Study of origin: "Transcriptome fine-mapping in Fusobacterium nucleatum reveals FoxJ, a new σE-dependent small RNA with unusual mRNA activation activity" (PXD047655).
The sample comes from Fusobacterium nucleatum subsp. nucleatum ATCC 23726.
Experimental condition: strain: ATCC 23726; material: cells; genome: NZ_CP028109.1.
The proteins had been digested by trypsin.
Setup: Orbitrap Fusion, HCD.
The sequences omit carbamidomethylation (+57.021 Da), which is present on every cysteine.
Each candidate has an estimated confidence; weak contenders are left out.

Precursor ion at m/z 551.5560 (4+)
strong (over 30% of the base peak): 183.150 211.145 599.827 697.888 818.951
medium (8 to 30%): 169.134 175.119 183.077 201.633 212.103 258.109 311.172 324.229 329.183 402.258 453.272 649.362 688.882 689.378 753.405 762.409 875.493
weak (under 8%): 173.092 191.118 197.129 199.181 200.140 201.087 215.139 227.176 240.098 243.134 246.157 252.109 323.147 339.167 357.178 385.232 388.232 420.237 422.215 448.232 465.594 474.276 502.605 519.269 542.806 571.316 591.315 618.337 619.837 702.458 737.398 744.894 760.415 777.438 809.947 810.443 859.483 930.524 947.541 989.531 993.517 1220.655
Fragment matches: 175.119 y1 +R | 402.258 y3 +AR | 201.633 y3²⁺ | 777.438 y6 +FLD | 947.541 y8 +AV | 474.276 y8²⁺ | 542.806 y9²⁺ +H | 571.316 y10²⁺ +G | 599.827 y11²⁺ +G | 649.362 y12²⁺ +V | 697.888 y13²⁺ +P | 465.594 y13³⁺ | 762.409 y14²⁺ +E | 818.951 y15²⁺ +L | 875.493 y16²⁺ +I | 201.087 b2 +EA | 258.109 b3 +G | 357.178 b4 +V | 385.232 y3-NH3 | 760.415 y6-NH3 | 859.483 y7-NH3 | 930.524 y8-NH3 | 591.315 y11-NH3²⁺ | 688.882 y13-H2O²⁺ | 689.378 y13-NH3²⁺ | 753.405 y14-H2O²⁺ | 809.947 y15-H2O²⁺ | 810.443 y15-NH3²⁺ | 183.077 b2-H2O | 240.098 b3-H2O | 339.167 b4-H2O | 619.837 b13-H2O²⁺ | 173.092 a2 | 329.183 a4 | 169.134 internal VP-CO | 183.150 internal PI-CO | 197.129 internal VP | 199.181 internal IL-CO | 211.145 internal PI | 215.139 internal LE-CO | 227.176 internal IL | 243.134 internal LE | 252.109 internal GGH | 311.172 internal PVGG | 323.147 internal GGHA | 324.229 internal PIL | 448.232 internal PVGGH | 453.272 internal PILE | 519.269 internal PVGGHA
Proposed sequence: EAGVPILEPVGGHAVFLDARR 0.99
Modified residues: none | Molecular formula: C99H159N29O28 | Precursor error: +1.8 ppm | Intensity explained: 90% | Backbone bonds with an ion: 15 of 20 | Protein's organism: Fusobacterium nucleatum | Order not fixed by the main ion series: E1-A2, A14-V15, F16-D18, A19-R20